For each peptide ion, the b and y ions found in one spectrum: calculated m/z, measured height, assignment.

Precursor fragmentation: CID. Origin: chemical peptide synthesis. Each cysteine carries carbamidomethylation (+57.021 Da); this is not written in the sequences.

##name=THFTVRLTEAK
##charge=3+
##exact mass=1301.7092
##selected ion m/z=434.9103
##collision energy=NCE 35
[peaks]
#1 532.809,100 y(9)++
#2 543.291,68 b(9)++
#3 218.150,25 y(2)
#4 239.114,22 b(2)
#5 578.809,10 b(10)++
#6 459.274,7 y(8)++
#7 386.182,5 b(3)
#8 601.338,4 y(10)++
#9 408.751,3 y(7)++
#10 478.769,3 b(8)++
#11 147.113,2 y(1)
#12 371.703,1 b(6)++
#13 561.324,1 y(5)
#14 428.245,1 b(7)++
#15 487.230,1 b(4)
#16 359.216,1 y(6)++
#17 586.298,1 b(5)
#18 448.240,1 y(4)
#19 281.166,1 y(5)++
#20 347.193,1 y(3)
#21 816.494,1 y(7)
#22 742.399,1 b(6)
#23 224.624,1 y(4)++
#24 855.484,1 b(7)
#25 956.531,1 b(8)
#26 244.119,1 b(4)++
#27 917.541,1 y(8)
#28 717.425,1 y(6)
#29 1085.574,1 b(9)
#30 174.100,1 y(3)++
#31 1064.610,1 y(9)

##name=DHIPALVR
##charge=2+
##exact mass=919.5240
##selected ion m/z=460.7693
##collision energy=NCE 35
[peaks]
#1 555.361,100 y(5)
#2 366.177,66 b(3)
#3 253.093,34 b(2)
#4 668.445,26 y(6)
#5 403.256,7 y(7)++
#6 746.420,1 b(7)
#7 175.119,1 y(1)
#8 647.351,1 b(6)
#9 387.271,1 y(3)
#10 274.187,1 y(2)
#11 334.726,1 y(6)++
#12 534.267,1 b(5)
#13 278.184,1 y(5)++
#14 463.230,1 b(4)

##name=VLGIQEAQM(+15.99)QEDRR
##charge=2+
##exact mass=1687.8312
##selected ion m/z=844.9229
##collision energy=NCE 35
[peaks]
#1 331.220,100 y(2)
#2 1358.626,62 b(12)
#3 795.389,42 y(13)++
#4 640.366,29 b(6)
#5 738.847,25 y(12)++
#6 711.404,19 b(7)
#7 1049.479,19 y(8)
#8 575.290,16 y(4)
#9 986.498,11 b(9)
#10 446.247,11 y(3)
#11 525.243,11 y(8)++
#12 1243.599,10 b(11)
#13 1114.556,10 b(10)
#14 270.181,10 b(3)
#15 383.265,9 b(4)
#16 1514.727,8 b(13)
#17 511.324,7 b(5)
#18 710.336,6 y(11)++
#19 1178.522,6 y(9)
#20 703.348,5 y(5)
#21 978.442,4 y(7)
#22 653.794,3 y(10)++
#23 1306.580,3 y(10)
#24 489.725,2 y(7)++
#25 1419.665,1 y(11)

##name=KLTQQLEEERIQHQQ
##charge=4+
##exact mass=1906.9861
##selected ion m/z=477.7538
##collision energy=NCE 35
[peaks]
#1 599.351,100 b(5)
#2 598.786,98 y(9)++
#3 534.265,63 y(8)++
#4 655.328,47 y(10)++
#5 343.234,24 b(3)
#6 356.512,22 y(8)+++
#7 356.721,22 b(6)++
#8 421.243,15 b(7)++
#9 300.179,15 b(5)++
#10 469.744,11 y(7)++
#11 437.221,10 y(10)+++
#12 719.358,9 y(11)++
#13 556.276,8 y(13)+++
#14 471.293,7 b(4)
#15 399.527,6 y(9)+++
#16 712.435,5 b(6)
#17 593.971,4 y(14)+++
#18 550.285,4 b(9)++
#19 587.980,3 b(14)+++
#20 242.186,3 b(2)
#21 522.594,3 y(12)+++
#22 405.222,3 y(6)++
#23 456.921,2 b(11)+++
#24 236.150,2 b(4)++
#25 412.194,2 y(3)
#26 545.293,2 b(13)+++
#27 147.076,1 y(1)
#28 419.226,1 b(10)+++
#29 499.607,1 b(12)+++
#30 540.253,1 y(4)
#31 485.764,1 b(8)++
#32 841.478,1 b(7)
#33 275.135,1 y(2)
#34 653.337,1 y(5)
#35 270.484,1 y(6)+++
#36 270.630,1 y(4)++
#37 628.336,1 b(10)++
#38 809.438,1 y(6)
#39 313.498,1 y(7)+++
#40 684.878,1 b(11)++
#41 327.172,1 y(5)++
#42 783.387,1 y(12)++
#43 817.436,1 b(13)++
#44 881.466,1 b(14)++
#45 1067.523,1 y(8)
#46 970.520,1 b(8)
#47 938.480,1 y(7)

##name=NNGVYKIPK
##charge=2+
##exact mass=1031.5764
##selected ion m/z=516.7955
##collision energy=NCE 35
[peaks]
#1 789.425,100 b(7)
#2 459.774,92 y(8)++
#3 385.183,84 b(4)
#4 244.166,63 y(2)
#5 804.498,61 y(7)
#6 485.345,59 y(4)
#7 648.408,52 y(5)
#8 357.250,46 y(3)
#9 374.242,44 y(6)++
#10 243.176,41 y(4)++
#11 886.478,33 b(8)
#12 229.093,26 b(2)
#13 747.476,26 y(6)
#14 918.541,16 y(8)
#15 286.115,15 b(3)
#16 395.216,14 b(7)++
#17 548.246,13 b(5)
#18 676.341,10 b(6)
#19 147.113,6 y(1)

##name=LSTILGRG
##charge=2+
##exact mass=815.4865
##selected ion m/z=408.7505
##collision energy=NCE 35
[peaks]
#1 402.246,100 y(4)
#2 289.162,88 y(3)
#3 616.378,81 y(6)
#4 528.339,42 b(5)
#5 515.330,33 y(5)
#6 201.123,32 b(2)
#7 308.692,19 y(6)++
#8 371.235,19 b(7)++
#9 703.410,13 y(7)
#10 415.255,12 b(4)
#11 302.171,6 b(3)
#12 258.169,4 y(5)++
#13 232.140,3 y(2)
#14 352.208,3 y(7)++
#15 585.361,1 b(6)
#16 741.462,1 b(7)

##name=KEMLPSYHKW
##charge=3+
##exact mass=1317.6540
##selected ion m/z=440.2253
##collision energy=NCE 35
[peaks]
#1 595.787,100 y(9)++
#2 557.789,75 b(9)++
#3 425.212,68 b(7)++
#4 409.203,54 y(6)++
#5 470.251,36 y(3)
#6 502.269,35 b(4)
#7 817.399,27 y(6)
#8 205.097,23 y(1)
#9 531.266,23 y(8)++
#10 317.161,21 y(4)++
#11 633.314,20 y(4)
#12 333.192,18 y(2)
#13 465.745,14 y(7)++
#14 720.346,14 y(5)
#15 235.629,12 y(3)++
#16 686.354,11 b(6)
#17 389.185,10 b(3)
#18 258.145,6 b(2)
#19 343.681,5 b(6)++
#20 493.742,5 b(8)++
#21 300.165,4 b(5)++
#22 849.417,3 b(7)
#23 360.677,3 y(5)++
#24 930.483,2 y(7)
#25 167.100,2 y(2)++
#26 986.476,2 b(8)
#27 599.322,2 b(5)
#28 195.096,1 b(3)++

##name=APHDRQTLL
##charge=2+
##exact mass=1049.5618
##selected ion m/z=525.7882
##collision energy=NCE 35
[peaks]
#1 441.743,100 y(7)++
#2 460.241,24 b(8)++
#3 490.270,5 y(8)++
#4 403.699,3 b(7)++
#5 745.420,2 y(6)
#6 882.479,2 y(7)
#7 630.393,2 y(5)
#8 806.390,1 b(7)
#9 306.156,1 b(3)
#10 421.183,1 b(4)
#11 245.186,1 y(2)
#12 705.343,1 b(6)
#13 353.175,1 b(6)++
#14 577.284,1 b(5)
#15 919.474,1 b(8)
#16 169.097,1 b(2)
#17 346.234,1 y(3)
#18 474.292,1 y(4)
#19 289.146,1 b(5)++
#20 979.532,1 y(8)